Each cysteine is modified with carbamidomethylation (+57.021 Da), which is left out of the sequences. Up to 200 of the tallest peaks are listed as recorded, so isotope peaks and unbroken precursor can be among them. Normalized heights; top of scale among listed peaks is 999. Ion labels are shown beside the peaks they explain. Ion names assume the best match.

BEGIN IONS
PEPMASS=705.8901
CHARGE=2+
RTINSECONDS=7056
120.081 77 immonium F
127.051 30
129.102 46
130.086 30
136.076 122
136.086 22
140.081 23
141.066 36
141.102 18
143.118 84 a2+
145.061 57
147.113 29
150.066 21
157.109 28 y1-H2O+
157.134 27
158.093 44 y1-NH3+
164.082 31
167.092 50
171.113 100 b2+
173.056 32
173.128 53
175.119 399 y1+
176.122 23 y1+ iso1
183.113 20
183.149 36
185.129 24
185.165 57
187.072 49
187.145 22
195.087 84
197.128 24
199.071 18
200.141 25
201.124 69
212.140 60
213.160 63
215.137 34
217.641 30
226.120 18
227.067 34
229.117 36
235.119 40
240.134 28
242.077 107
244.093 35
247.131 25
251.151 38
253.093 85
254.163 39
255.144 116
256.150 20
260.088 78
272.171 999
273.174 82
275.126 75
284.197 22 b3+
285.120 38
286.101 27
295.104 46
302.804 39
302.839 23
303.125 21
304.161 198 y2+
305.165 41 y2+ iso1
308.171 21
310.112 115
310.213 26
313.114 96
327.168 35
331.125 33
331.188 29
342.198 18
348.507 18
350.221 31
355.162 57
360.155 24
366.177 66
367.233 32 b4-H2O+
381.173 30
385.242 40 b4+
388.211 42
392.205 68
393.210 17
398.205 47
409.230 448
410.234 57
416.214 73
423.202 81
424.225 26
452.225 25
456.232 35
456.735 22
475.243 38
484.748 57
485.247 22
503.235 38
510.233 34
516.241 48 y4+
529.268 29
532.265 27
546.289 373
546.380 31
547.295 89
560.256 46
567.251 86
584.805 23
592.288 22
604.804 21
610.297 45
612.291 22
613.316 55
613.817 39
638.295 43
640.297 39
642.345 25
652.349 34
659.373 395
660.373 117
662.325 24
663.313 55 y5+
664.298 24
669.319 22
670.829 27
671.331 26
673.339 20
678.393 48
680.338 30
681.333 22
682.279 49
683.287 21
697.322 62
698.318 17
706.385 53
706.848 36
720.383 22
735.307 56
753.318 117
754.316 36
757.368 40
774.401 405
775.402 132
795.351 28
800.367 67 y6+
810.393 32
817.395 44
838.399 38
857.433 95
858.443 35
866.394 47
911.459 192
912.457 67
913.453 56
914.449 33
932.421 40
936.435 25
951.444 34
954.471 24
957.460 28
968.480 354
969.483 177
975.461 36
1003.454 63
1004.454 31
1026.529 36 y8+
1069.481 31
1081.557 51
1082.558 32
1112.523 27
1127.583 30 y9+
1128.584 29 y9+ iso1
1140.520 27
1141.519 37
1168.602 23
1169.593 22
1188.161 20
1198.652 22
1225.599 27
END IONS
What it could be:
1. AVLTLLHFPDER (high)
Mods: none; Elemental formula: C65H103N17O18; Bond coverage: 8 of 11; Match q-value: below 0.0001; From protein: Peptide deformylase (def, B4EZ65); Observed mass: 1409.766 Da

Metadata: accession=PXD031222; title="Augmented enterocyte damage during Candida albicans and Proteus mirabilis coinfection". Species listed for the study: Candida albicans and Proteus mirabilis HI4320. Experimental condition: strain: HI4320; medium: KBM cell culture medium; treatment: none (unconditioned medium); time: 5 h. Cleavage enzyme: trypsin. MS instrument: Q Exactive HF.